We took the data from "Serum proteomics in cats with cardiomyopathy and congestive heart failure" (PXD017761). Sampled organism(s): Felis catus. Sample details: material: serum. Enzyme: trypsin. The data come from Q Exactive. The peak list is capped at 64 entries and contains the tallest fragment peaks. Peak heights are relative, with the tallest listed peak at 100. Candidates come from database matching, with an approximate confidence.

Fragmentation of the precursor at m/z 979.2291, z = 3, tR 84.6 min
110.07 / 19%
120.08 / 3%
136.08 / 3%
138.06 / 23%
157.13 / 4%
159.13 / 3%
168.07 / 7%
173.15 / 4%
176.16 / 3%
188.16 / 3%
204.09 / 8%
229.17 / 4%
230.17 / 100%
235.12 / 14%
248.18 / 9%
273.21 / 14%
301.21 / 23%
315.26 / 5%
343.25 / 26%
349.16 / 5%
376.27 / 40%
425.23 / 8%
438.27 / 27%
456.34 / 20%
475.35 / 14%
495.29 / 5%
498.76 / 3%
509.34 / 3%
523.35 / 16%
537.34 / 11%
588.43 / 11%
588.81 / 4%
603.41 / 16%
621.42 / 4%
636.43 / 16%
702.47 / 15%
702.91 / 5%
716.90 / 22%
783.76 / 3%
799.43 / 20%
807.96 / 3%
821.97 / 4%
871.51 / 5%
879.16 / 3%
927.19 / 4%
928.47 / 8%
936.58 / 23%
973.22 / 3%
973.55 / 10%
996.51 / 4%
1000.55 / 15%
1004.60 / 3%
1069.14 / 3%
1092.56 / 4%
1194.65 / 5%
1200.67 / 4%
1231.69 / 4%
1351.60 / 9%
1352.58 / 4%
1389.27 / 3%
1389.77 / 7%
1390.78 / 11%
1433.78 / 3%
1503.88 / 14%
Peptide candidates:
#1 [TMT6plex]-AHVFDEFK[TMT6plex]PLVEEPHNLVK[TMT6plex] - 0.99
Modifications: a TMT 6/10/11-plex tag on the N-terminus, a TMT 6/10/11-plex tag on K8 and a TMT 6/10/11-plex tag on K19 | Formula: C129[13C]12H218N29[15N]3O35 | Precursor error: +2.7 ppm | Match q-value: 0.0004 | Species: Felis catus | Precursor neutral mass: 2934.665 Da | Specificity: one end was not made by the enzyme | Stretches of unproven order: F4-D5, F7-K8, P9-L10, P14-H15
Peak identities:
110.07 / 19% = H immonium
120.08 / 3% = F immonium
136.08 / 3% = n/a
138.06 / 23% = n/a
157.13 / 4% = n/a
159.13 / 3% = n/a
168.07 / 7% = n/a
173.15 / 4% = n/a
176.16 / 3% = n/a
188.16 / 3% = n/a
204.09 / 8% = n/a
229.17 / 4% = n/a
230.17 / 100% = tag ion
235.12 / 14% = internal PH
248.18 / 9% = n/a
273.21 / 14% = a1
301.21 / 23% = b1
315.26 / 5% = n/a
343.25 / 26% = n/a
349.16 / 5% = internal PHN
376.27 / 40% = y1
425.23 / 8% = n/a
438.27 / 27% = b2
456.34 / 20% = n/a
475.35 / 14% = y2
495.29 / 5% = n/a
498.76 / 3% = n/a
509.34 / 3% = a3
523.35 / 16% = n/a
537.34 / 11% = b3
588.43 / 11% = y3
588.81 / 4% = n/a
603.41 / 16% = n/a
621.42 / 4% = n/a
636.43 / 16% = n/a
702.47 / 15% = y4
702.91 / 5% = n/a
716.90 / 22% = b8(2+)
783.76 / 3% = n/a
799.43 / 20% = b5
807.96 / 3% = n/a
821.97 / 4% = b10(2+)
871.51 / 5% = b11(2+)
879.16 / 3% = y18(3+)
927.19 / 4% = n/a
928.47 / 8% = b6
936.58 / 23% = y6
973.22 / 3% = prec-H2O(3+)
973.55 / 10% = prec-NH3(3+)
996.51 / 4% = n/a
1000.55 / 15% = b13(2+)
1004.60 / 3% = y13(2+)
1069.14 / 3% = y14(2+)
1092.56 / 4% = n/a
1194.65 / 5% = y8
1200.67 / 4% = n/a
1231.69 / 4% = n/a
1351.60 / 9% = n/a
1352.58 / 4% = n/a
1389.27 / 3% = n/a
1389.77 / 7% = n/a
1390.78 / 11% = n/a
1433.78 / 3% = n/a
1503.88 / 14% = y11